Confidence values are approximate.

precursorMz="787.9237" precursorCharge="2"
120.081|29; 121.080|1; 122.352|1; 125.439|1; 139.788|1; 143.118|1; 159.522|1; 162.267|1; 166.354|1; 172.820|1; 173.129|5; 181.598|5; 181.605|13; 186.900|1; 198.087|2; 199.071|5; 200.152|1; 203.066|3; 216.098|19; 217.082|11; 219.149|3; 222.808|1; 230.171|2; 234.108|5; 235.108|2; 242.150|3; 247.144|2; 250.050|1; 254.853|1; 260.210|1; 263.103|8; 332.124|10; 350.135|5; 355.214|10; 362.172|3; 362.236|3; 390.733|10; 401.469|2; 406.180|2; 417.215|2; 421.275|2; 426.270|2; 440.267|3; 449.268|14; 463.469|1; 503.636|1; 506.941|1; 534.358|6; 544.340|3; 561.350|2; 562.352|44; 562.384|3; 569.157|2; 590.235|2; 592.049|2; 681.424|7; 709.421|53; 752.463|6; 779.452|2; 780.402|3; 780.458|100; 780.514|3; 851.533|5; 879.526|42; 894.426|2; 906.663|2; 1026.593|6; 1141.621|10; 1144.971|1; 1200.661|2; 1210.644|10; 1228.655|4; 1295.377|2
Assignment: [TMTpro]-GSIFAVFDSIQS (99%)
PTMs: a TMTpro tag on the N-terminus
Chemical formula: C66[13C]7H112N14[15N]2O22
Calculated monoisotopic mass: 1573.8313 Da
Mass error: +1.0 ppm
Share of listed intensity explained: 79%
Backbone bonds with an ion: 10 of 11
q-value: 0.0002
Source protein: Lupus La protein homolog (Ssb, P32067)
Location: 152-163
Precursor neutral mass: 1573.833 Da
Residues whose order the peaks leave open: Q11-S12
Peak identities: 234.108 -> y2 | 362.236 -> b1 | 449.268 -> b2 | 562.352 -> b3 | 709.421 -> b4 | 780.458 -> b5 | 879.526 -> b6 | 1026.593 -> b7 | 1141.621 -> b8 | 1228.655 -> b9 | 216.098 -> y2-H2O | 217.082 -> y2-NH3 | 544.340 -> b3-H2O | 1210.644 -> b9-H2O | 421.275 -> a2 | 534.358 -> a3 | 681.424 -> a4 | 752.463 -> a5 | 851.533 -> a6 | 1200.661 -> a9 | 203.066 -> int. DS | 219.149 -> int. VF-CO | 235.108 -> int. FD-CO | 242.150 -> int. IQ | 247.144 -> int. VF | 263.103 -> int. FD | 332.124 -> int. FDS-H2O | 350.135 -> int. FDS | 362.172 -> int. VFD | 120.081 -> imm. F

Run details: The origin of the sample is Mus musculus. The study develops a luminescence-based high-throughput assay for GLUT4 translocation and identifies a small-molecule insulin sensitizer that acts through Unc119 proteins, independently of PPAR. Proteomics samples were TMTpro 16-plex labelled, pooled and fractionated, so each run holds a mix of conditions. Experimental condition: multiplex: pooled TMTpro-16plex channels of mixed experimental conditions. Digestion: trypsin. Instrument and fragmentation method: Orbitrap Eclipse, HCD.